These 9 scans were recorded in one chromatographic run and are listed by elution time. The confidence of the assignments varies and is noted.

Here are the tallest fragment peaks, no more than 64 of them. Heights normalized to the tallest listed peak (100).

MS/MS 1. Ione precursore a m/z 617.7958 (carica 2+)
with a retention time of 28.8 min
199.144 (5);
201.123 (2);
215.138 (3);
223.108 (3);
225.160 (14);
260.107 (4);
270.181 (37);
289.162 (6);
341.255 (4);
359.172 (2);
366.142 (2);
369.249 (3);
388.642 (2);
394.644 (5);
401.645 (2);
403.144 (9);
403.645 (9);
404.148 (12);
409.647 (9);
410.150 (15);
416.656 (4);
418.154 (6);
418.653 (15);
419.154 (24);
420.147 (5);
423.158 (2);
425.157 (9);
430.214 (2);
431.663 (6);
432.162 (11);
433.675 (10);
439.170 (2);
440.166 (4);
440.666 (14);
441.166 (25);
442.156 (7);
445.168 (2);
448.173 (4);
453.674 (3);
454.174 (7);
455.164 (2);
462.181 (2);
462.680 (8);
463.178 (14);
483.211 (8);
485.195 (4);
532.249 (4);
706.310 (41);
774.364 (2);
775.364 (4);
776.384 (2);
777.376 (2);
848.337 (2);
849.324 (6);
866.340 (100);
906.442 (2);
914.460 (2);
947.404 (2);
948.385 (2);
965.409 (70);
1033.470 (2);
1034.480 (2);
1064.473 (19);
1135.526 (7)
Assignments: 289.162 = y2, 532.249 = y4, 706.310 = y6, 866.340 = y7, 433.675 = y7^2+, 965.409 = y8, 483.211 = y8^2+, 1064.473 = y9, 1135.526 = y10, 270.181 = b3, 369.249 = b4, 848.337 = y7-H2O, 425.157 = y7-NH3^2+, 947.404 = y8-H2O, 948.385 = y8-NH3, 341.255 = a4, 199.144 = VV internal, 260.107 = VC(cam) internal, 359.172 = VVC(cam) internal, 418.154 = SSNQ(deam) internal, 430.214 = AVVC(cam) internal, 445.168 = SNQ(deam)N internal
Proposed peptide: VAVVC(cam)SSNQ(deam)NR, 70%; else VAVVC(cam)SSN(deam)QNR, 25%
Too few site-determining ions to place the modification firmly.
Protein: RNA polymerase II subunit A C-terminal domain phosphatase SSU72 (SSU72, Q9NP77)
Protein's organism: Homo sapiens
Neutral mass: 1233.577 Da

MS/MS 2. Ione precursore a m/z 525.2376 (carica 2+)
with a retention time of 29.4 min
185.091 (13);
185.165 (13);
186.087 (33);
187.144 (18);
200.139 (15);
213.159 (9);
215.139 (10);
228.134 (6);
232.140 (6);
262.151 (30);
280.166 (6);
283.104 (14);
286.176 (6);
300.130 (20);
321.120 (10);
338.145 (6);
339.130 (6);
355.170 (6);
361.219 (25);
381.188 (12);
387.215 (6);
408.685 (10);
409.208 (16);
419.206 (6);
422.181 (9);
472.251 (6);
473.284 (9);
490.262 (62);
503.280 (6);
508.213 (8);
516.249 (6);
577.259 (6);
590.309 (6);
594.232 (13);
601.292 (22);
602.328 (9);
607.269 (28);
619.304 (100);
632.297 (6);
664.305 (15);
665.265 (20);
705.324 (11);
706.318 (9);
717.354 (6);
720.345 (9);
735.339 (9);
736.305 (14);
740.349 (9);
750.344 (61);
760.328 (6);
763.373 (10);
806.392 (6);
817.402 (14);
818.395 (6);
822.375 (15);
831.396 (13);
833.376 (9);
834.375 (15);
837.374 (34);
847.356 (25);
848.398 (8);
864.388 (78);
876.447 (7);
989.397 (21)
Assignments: 262.151 = y2, 361.219 = y3, 490.262 = y4, 619.304 = y5, 750.344 = y6, 864.388 = y7, 186.087 = b2, 300.130 = b3, 472.251 = y4-H2O, 601.292 = y5-H2O, 847.356 = y7-NH3, 283.104 = b3-NH3
Proposed peptide: ANNMQ(deam)EVSR, 99%
Modifications: deamidation on Q5
Protein: Mitochondrial disaggregase (CLPB, Q9H078)
Protein's organism: Homo sapiens
Neutral mass: 1048.461 Da

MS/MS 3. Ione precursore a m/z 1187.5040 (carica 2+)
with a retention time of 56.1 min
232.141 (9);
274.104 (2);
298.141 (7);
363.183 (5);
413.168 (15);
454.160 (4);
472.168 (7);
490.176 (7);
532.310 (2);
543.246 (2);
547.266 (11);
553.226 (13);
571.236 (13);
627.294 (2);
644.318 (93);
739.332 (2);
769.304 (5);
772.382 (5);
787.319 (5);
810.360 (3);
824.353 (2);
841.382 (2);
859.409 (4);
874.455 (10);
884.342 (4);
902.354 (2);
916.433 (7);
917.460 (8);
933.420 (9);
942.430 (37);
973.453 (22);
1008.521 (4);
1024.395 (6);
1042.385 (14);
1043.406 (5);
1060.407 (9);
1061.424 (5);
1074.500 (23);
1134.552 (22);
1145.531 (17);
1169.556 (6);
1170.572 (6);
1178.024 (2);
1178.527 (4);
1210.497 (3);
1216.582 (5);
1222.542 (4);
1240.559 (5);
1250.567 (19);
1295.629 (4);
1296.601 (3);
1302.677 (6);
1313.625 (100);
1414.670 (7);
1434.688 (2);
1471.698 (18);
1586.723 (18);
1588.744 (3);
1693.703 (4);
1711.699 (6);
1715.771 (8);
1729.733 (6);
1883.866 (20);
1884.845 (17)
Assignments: 232.141 = y2, 363.183 = y3, 547.266 = y5, 644.318 = y6, 772.382 = y7, 859.409 = y8, 916.433 = y9, 973.453 = y10, 1074.500 = y11, 1145.531 = y12, 1216.582 = y13, 1313.625 = y14, 1414.670 = y15, 1471.698 = y16, 1586.723 = y17, 1715.771 = y18, 1883.866 = y20, 942.430 = y20^2+, 490.176 = b5, 787.319 = b8, 1060.407 = b11, 1729.733 = b19, 627.294 = y6-NH3, 1295.629 = y14-H2O, 1296.601 = y14-NH3, 933.420 = y20-H2O^2+, 472.168 = b5-H2O, 769.304 = b8-H2O, 1042.385 = b11-H2O, 1210.497 = b13-H2O, 1711.699 = b19-H2O, 1178.024 = precursor-H2O^2+, 274.104 = DGT internal, 298.141 = PAE internal, 413.168 = PAED internal, 571.236 = PAEDGT internal, 1178.527 = precursor-H2O^2+ M+1
Proposed peptide: SEDGTPAEDGTPAATGGSQPPSMGR as its M+1 isotope, 90%
Modifications: none
Protein: Myb-binding protein 1A (MYBBP1A, Q9BQG0)
Protein's organism: Homo sapiens
Neutral mass: 2372.993 Da (M+1 peak)

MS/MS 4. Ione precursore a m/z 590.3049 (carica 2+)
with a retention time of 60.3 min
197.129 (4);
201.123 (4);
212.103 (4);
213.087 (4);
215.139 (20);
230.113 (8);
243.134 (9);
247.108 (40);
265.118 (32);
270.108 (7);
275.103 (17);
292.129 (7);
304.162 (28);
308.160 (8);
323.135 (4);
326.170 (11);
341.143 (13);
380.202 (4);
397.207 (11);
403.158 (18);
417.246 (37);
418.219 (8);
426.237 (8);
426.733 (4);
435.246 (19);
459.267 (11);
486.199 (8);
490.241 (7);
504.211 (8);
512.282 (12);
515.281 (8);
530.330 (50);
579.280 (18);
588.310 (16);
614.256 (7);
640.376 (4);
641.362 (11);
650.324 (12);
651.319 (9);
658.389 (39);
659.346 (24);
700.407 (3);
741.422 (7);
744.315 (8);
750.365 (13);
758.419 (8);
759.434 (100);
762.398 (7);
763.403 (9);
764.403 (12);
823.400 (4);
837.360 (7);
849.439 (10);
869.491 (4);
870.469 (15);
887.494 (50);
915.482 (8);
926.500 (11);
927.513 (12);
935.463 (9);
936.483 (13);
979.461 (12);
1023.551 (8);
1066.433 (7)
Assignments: 304.162 = y2, 417.246 = y3, 530.330 = y4, 658.389 = y5, 759.434 = y6, 887.494 = y7, 641.362 = y5-NH3, 741.422 = y6-H2O, 869.491 = y7-H2O, 870.469 = y7-NH3, 435.246 = y7-H2O^2+, 275.103 = b2-H2O, 403.158 = b3-H2O, 504.211 = b4-H2O, 265.118 = a2, 212.103 = QT-H2O internal, 215.139 = IQ(deam)-CO internal, 230.113 = QT internal, 243.134 = IQ(deam) internal, 292.129 = YQ internal
Proposed peptide: EYQTQLIQ(deam)R, 99%
Modifications: deamidation on Q8
Protein: Cytoplasmic dynein 1 heavy chain 1 (DYNC1H1, Q14204)
Protein's organism: Homo sapiens
Neutral mass: 1178.595 Da

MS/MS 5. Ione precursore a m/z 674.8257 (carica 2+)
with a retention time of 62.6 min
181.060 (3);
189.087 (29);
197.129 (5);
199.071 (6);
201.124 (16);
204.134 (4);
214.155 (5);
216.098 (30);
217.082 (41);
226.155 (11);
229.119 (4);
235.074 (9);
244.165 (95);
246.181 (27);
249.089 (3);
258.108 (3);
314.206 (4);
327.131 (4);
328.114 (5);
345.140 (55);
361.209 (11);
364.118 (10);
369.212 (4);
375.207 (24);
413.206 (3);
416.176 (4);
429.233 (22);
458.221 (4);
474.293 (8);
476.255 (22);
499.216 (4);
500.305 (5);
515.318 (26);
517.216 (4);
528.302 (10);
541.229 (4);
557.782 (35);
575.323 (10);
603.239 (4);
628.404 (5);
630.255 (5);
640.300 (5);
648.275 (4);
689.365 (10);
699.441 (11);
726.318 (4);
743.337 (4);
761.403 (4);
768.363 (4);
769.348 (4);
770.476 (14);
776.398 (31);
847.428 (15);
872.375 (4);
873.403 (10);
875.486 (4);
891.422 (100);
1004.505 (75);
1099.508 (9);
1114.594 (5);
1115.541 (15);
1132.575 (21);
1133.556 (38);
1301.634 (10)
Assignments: 244.165 = y2, 375.207 = y3, 476.255 = y4, 575.323 = y5, 689.365 = y6, 776.398 = y7, 891.422 = y8, 1004.505 = y9, 1132.575 = y10, 217.082 = b2, 345.140 = b3, 458.221 = b4, 873.403 = b8, 226.155 = y2-H2O, 1115.541 = y10-NH3, 557.782 = y10-H2O^2+, 199.071 = b2-H2O, 327.131 = b3-H2O, 328.114 = b3-NH3, 189.087 = a2, 201.124 = VT internal, 229.119 = LD internal, 258.108 = Q(deam)Q internal, 416.176 = DSNV internal
Proposed peptide: SQ(deam)QLDSNVTMPK, 55%; else SQQ(deam)LDSNVTMPK, 45%
Too few site-determining ions to place the modification firmly.
Protein: Gem-associated protein 2 (GEMIN2, O14893)
Protein's organism: Homo sapiens
Neutral mass: 1347.637 Da

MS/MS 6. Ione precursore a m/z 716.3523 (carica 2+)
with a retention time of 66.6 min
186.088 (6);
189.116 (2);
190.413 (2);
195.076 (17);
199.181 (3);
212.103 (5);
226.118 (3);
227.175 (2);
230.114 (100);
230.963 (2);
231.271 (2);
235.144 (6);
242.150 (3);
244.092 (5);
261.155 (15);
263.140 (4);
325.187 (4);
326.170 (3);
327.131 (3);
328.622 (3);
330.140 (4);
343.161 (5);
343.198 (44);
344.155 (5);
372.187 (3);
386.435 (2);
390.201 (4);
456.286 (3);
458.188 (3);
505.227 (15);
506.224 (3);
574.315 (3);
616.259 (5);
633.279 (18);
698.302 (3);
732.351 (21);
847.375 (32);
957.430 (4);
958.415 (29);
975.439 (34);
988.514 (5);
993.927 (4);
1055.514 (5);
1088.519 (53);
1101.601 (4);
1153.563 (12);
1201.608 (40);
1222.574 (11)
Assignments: 261.155 = y2, 390.201 = y3, 505.227 = y4, 633.279 = y5, 732.351 = y6, 847.375 = y7, 975.439 = y8, 1088.519 = y9, 1201.608 = y10, 230.114 = b2, 343.198 = b3, 456.286 = b4, 372.187 = y3-H2O, 616.259 = y5-NH3, 957.430 = y8-H2O, 958.415 = y8-NH3, 212.103 = b2-H2O, 325.187 = b3-H2O, 326.170 = b3-NH3, 199.181 = LL-CO internal, 227.175 = LL internal, 242.150 = QL internal, 244.092 = QD internal, 343.161 = QDV internal, 458.188 = DVQD internal
Proposed peptide: TQLLQDVQDENK as its M+1 isotope, 90%
Modifications: none
Protein: Kinectin (KTN1, Q86UP2)
Protein's organism: Homo sapiens
Neutral mass: 1430.690 Da (M+1 peak)

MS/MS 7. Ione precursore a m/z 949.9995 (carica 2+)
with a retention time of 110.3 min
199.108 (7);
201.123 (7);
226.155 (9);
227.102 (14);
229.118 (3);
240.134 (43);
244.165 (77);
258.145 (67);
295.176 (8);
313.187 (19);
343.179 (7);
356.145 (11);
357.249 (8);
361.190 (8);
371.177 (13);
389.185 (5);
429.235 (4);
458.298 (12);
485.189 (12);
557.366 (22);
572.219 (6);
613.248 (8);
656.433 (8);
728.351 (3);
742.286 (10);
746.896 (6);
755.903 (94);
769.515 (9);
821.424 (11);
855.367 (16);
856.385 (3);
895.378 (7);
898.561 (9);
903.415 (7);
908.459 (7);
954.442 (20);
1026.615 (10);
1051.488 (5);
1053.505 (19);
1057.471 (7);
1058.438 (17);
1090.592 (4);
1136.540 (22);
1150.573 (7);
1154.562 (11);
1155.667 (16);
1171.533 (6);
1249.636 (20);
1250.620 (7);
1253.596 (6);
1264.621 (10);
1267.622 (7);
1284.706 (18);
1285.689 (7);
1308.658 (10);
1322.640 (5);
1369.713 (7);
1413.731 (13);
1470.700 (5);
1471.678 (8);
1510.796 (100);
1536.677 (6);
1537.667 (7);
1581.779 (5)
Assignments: 244.165 = y2, 357.249 = y3, 458.298 = y4, 557.366 = y5, 656.433 = y6, 769.515 = y7, 898.561 = y8, 1026.615 = y9, 1155.667 = y10, 1284.706 = y11, 1510.796 = y13, 755.903 = y13^2+, 821.424 = y14^2+, 258.145 = b3, 389.185 = b4, 226.155 = y2-H2O, 746.896 = y13-H2O^2+, 240.134 = b3-H2O, 371.177 = b4-H2O, 361.190 = a4, 199.108 = PQ(deam)-CO internal, 201.123 = VT internal, 227.102 = PQ(deam) internal, 356.145 = PQ(deam)E internal, 485.189 = PQ(deam)EE internal, 613.248 = PQ(deam)EEQ internal, 742.286 = PQ(deam)EEQE internal
Proposed peptide: VASMPQ(deam)EEQELVVTIPK, 99%
Modifications: deamidation on Q6
Protein: Bromodomain-containing protein 2 (BRD2, P25440)
Protein's organism: Homo sapiens
Neutral mass: 1897.984 Da

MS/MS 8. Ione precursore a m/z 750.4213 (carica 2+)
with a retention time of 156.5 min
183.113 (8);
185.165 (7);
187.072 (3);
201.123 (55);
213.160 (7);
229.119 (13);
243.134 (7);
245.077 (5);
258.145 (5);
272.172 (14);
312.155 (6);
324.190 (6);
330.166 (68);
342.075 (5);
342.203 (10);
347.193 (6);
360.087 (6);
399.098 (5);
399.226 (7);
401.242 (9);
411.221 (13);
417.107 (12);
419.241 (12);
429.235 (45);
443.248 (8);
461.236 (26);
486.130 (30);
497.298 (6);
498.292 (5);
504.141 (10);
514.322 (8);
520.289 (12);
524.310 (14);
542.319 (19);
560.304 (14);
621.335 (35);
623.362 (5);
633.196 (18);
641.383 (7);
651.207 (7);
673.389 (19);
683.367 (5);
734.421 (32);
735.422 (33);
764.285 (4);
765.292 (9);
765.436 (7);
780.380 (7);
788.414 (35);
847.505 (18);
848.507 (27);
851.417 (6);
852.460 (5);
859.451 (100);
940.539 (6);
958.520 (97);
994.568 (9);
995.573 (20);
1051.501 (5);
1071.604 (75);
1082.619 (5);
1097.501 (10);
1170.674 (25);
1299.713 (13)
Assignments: 347.193 = y3, 461.236 = y4, 560.304 = y5, 673.389 = y6, 788.414 = y7, 859.451 = y8, 958.520 = y9, 1071.604 = y10, 1170.674 = y11, 1299.713 = y12, 201.123 = b2, 330.166 = b3, 429.235 = b4, 542.319 = b5, 641.383 = b6, 940.539 = b9, 258.145 = y2-H2O, 183.113 = b2-H2O, 312.155 = b3-H2O, 411.221 = b4-H2O, 524.310 = b5-H2O, 401.242 = a4, 514.322 = a5, 185.165 = VL-CO internal, 187.072 = AD internal, 213.160 = VL internal, 229.119 = EV internal, 243.134 = LE internal, 324.190 = LEV-H2O internal, 342.203 = LEV internal, 399.226 = LVAD internal
Proposed peptide: SLEVLVADLVNAQ(deam)K, 95%
Modifications: deamidation on Q13
Protein: E3 ubiquitin-protein ligase XIAP (XIAP, P98170)
Protein's organism: Homo sapiens
Neutral mass: 1498.828 Da

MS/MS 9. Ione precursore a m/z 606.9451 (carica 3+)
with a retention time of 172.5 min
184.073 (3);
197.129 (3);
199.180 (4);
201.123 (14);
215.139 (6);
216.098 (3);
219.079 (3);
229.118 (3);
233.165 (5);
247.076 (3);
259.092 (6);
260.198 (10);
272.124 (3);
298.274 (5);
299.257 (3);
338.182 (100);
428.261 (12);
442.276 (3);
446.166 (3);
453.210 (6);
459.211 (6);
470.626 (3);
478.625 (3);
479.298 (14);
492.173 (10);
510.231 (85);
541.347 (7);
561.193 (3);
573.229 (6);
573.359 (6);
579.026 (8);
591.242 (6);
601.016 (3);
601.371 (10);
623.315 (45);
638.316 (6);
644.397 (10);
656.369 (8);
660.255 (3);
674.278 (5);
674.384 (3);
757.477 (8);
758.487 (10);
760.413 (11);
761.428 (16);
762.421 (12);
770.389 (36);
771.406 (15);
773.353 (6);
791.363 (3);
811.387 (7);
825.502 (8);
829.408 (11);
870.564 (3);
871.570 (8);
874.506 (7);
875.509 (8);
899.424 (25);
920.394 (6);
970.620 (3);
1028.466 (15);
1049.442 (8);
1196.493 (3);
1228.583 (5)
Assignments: 338.182 = y2, 453.210 = y3, 510.231 = y4, 623.315 = y5, 770.389 = y6, 899.424 = y7, 1028.466 = y8, 1228.583 = y10, 492.173 = b5, 591.242 = b6, 791.363 = b8, 920.394 = b9, 1049.442 = b10, 573.229 = b6-H2O, 660.255 = b7-H2O, 773.353 = b8-H2O, 201.123 = SL internal, 259.092 = EE internal, 459.211 = SLEE internal
Proposed peptide: N(deam)GDGFVSLEEFLGDYR, 99%
Modifications: deamidation on N1
Protein: Reticulocalbin-2 (RCN2, Q14257)
Protein's organism: Homo sapiens
Neutral mass: 1817.813 Da

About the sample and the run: This one is from Homo sapiens. Recorded for this sample: run type: fraction series; material: cell lysate tryptic digest; method: 2D SCX-RP UHPLC-MS/MS, long gradients; fraction: SCX 10 mM salt step. Protein digestion was performed with trypsin. Fragment ions were generated by HCD.